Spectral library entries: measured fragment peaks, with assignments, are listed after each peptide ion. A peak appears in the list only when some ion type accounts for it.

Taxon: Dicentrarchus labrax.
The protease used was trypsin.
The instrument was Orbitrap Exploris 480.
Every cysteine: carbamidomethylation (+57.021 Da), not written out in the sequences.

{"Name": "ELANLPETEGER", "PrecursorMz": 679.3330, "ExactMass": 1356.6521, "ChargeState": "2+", "mzs": [158.092,175.119,186.087,200.140,215.139,225.124,227.102,228.134,243.134,296.161,299.172,314.172,361.183,409.187,410.203,411.189,428.214,465.732,490.223,513.302,523.288,541.298,591.274,702.302,720.317,799.357,817.369,930.451,1027.472,1044.495,1098.501,1115.531], "intensities": [1,4,14,3,21,3,1,2,12,5,5,4,5,7,7,4,7,1,1,2,6,5,6,1,5,2,100,11,2,13,2,14], "assignment": ["y1-NH3","y1","int(AN)","int(NL-CO)","a2","b2-H2O","int(PE)","int(NL)","b2","b3-H2O","int(LAN)","b3","y3","y7 2+","b4-H2O","b4-NH3","b4","y8 2+","y4","a5","b5-H2O","b5","y5","y6-H2O","y6","y7-H2O","y7","y8","y9-NH3","y9","y10-NH3","y10"]}
Estimated confidence: 99%

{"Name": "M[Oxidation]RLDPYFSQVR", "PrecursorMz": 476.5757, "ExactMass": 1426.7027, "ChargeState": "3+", "mzs": [120.081,136.076,175.119,468.257,489.279,532.254,629.309,636.346,722.347,792.376], "intensities": [100,84,28,23,69,58,37,70,18,28], "assignment": ["imm. F","imm. Y","y1","b4-CH4SO","y4","b4","b5","y5","int(PYFSQV)","b6"]}
Estimated confidence: 98%

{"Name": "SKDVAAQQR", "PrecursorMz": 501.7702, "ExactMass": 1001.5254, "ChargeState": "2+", "mzs": [158.093,175.120,198.125,199.109,216.135,313.153,331.162,430.231,431.238,458.258,573.313,672.382,787.408], "intensities": [7,55,9,8,28,6,19,5,7,9,51,37,100], "assignment": ["y1-NH3","y1","b2-H2O","b2-NH3","b2","b3-H2O","b3","b4","y3","y8 2+","y5","y6","y7"]}
Estimated confidence: 99%

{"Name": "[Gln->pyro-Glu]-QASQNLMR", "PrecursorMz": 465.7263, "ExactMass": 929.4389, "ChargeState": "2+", "mzs": [155.082,158.093,175.119,183.077,198.087,216.098,252.098,269.124,270.107,287.136,289.132,306.159,330.139,366.179,380.156,398.169,419.244,495.185,512.209,516.261,533.287,625.293,644.318,661.345,731.352,748.375], "intensities": [26,5,80,24,16,29,6,17,16,12,9,75,7,13,8,5,46,6,13,16,100,14,40,23,8,14], "assignment": ["a2","y1-NH3","y1","b2","int(SQ-H2O)","int(SQ)","b3-H2O","int(ASQ-H2O)","b3","int(ASQ)","y2-NH3","y2","int(SQN)","y6-NH3 2+","b4-H2O","b4","y3","b5-NH3","b5","y4-NH3","y4","b6","y5-NH3","y5","y6-NH3","y6"]}
Estimated confidence: 99%

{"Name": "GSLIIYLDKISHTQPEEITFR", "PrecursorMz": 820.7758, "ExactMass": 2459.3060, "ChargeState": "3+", "mzs": [120.081,136.076,175.119,199.180,227.175,240.134,244.130,249.160,258.145,277.155,343.235,353.219,371.229,390.239,423.234,446.235,456.317,466.300,484.314,520.279,536.317,665.358,672.830,721.411,793.422,815.109,841.933,842.422,850.933,891.457,907.477,907.976,980.005,989.009,1002.500,1019.517,1036.548,1045.554,1120.564,1257.621,1344.653,1457.750], "intensities": [12,14,11,14,10,100,9,10,52,9,25,8,53,4,8,7,7,4,11,5,9,9,6,7,18,4,4,6,23,86,27,33,13,70,6,21,9,65,30,14,36,11], "assignment": ["imm. F","imm. Y","y1","int(LI-CO)","int(LI)","b3-H2O","int(DK)","int(IY-CO)","b3","int(IY)","a4","b4-H2O","b4","int(IIY)","y3","y7 2+","a5","b5-H2O","b5","int(YLDK)","y4","y5","y11 2+","b13 2+","y13 2+","p-NH3 3+","y14-H2O 2+","y14-NH3 2+","y14 2+","y7","y15 2+","y15 2+ isotope","y16-H2O 2+","y16 2+","y8-NH3","y8","y17-H2O 2+","y17 2+","y9","y10","y11","y12"]}
Estimated confidence: 99%